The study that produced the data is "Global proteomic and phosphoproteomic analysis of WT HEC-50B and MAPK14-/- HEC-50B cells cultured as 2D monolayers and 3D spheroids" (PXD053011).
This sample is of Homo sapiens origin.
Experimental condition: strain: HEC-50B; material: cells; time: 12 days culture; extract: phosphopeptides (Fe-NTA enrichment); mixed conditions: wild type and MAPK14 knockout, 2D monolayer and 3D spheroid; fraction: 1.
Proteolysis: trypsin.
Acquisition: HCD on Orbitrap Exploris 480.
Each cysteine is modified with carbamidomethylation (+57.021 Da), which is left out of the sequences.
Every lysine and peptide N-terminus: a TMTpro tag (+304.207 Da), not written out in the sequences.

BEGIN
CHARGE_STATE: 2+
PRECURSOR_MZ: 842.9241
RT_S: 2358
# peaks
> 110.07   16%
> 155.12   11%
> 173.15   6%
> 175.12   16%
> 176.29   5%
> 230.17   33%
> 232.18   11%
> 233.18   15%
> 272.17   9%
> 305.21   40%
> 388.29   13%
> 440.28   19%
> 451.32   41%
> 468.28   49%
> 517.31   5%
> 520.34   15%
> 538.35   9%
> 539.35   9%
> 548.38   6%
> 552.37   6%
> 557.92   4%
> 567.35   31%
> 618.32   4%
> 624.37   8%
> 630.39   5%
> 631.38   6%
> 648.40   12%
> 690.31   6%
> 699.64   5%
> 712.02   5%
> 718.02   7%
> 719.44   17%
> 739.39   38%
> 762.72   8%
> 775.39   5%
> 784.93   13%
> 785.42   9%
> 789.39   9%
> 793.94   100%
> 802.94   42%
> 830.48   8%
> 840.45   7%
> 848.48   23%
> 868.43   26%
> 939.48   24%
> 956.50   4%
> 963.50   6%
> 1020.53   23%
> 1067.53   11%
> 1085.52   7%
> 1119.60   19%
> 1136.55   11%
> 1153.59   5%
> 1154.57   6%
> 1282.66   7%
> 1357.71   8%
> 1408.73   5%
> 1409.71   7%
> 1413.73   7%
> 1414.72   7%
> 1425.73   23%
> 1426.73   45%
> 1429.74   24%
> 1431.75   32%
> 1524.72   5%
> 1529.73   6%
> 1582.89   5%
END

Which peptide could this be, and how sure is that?
YVGDEAQS(+79.97)K
Confidence in the match: very high, 99%

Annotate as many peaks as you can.
451.32: y1 +K
618.32: y2 +S(+79.97)
468.28: b1 +Y
567.35: b2 +V
624.37: b3 +G
739.39: b4 +D
868.43: b5 +E
939.48: b6 +A
1067.53: b7 +Q
520.34: y2-H3PO4
648.40: y3-H3PO4
719.44: y4-H3PO4
848.48: y5-H3PO4
963.50: y6-H3PO4
1020.53: y7-H3PO4
1119.60: y8-H3PO4
1136.55: b8-H3PO4
440.28: a1
539.35: a2
793.94: p-H3PO4 2+
305.21: whole tag

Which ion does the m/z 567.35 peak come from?
m/z 567.35 is identified as b2, representing the first 2 residues (YV), charge 1+.

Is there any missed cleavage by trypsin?
There are none.

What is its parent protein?
Actin, cytoplasmic 2 (ACTG1, P63261), residues 53 to 61 (shared; other genes: 6).

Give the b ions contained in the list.
b1, b2, b3, b4, b5, b6 and b7.